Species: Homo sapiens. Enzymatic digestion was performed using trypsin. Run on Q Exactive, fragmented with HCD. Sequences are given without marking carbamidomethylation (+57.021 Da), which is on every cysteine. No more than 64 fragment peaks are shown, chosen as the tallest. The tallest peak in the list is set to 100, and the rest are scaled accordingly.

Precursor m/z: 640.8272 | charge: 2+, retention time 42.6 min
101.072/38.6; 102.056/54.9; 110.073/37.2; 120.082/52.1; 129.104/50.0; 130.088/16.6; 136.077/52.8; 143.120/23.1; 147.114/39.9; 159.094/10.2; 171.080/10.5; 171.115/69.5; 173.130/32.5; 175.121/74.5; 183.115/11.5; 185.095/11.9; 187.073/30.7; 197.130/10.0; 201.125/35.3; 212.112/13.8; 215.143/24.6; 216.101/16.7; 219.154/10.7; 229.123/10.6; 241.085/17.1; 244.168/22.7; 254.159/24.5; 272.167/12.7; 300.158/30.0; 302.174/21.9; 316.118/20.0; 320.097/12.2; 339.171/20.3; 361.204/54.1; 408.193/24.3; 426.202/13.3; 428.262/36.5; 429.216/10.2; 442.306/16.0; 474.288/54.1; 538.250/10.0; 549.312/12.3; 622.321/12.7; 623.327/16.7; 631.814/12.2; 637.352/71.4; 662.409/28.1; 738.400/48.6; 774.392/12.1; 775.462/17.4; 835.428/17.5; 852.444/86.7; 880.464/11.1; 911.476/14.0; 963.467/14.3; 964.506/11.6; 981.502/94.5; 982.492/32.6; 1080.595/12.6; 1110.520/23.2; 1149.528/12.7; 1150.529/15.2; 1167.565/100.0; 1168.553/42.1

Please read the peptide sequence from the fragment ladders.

Neutral precursor mass: 1279.640 Da, from m/z 640.8272 at charge 2+.

The y ions, taken from the C-terminus, build up from water plus a proton (19.018):
y1 175.121: +156.103 = R
y2 361.204: +186.083 = W
y3 474.288: +113.084 = L/I
y4 637.352: +163.064 = Y
y5 738.400: +101.048 = T
y6 852.444: +114.044 = N
y8 1110.520: +258.076 = possibly E + E
Whole peptide (MH+) minus the last y ion: 170.13 = a gap (residues unknown)

b ions in order from the N-terminus, measured from a proton (1.007):
b2 171.115: +170.108 = perhaps A + V, or G + L/I (order unknown)
b3 300.158: +129.043 = E

Across the two ladders, b 300.158 to the complement of y 852.444: 129.05 = E

Together the steps give <170.108>EENTYLWR, with each open stretch written as its mass. Each L may be isoleucine.

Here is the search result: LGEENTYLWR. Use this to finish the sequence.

The gap of 170.108 is LG, calculated 170.106.
The peptide's calculated mass is 1279.620 Da.

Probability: 99%
Interpreted peaks: 102.056 imm(E), 136.077 imm(Y), 143.120 a(2), 159.094 imm(W), 171.115 b(2), 175.121 y(1), 187.073 int GE, 216.101 int NT, 272.167 a(3), 300.158 b(3), 316.118 int GEE, 361.204 y(2), 474.288 y(3), 631.814 parent-H2O²⁺, 637.352 y(4), 738.400 y(5), 835.428 y(6)-NH3, 852.444 y(6), 963.467 y(7)-H2O, 1110.520 y(8), 1150.529 y(9)-NH3, 1167.565 y(9)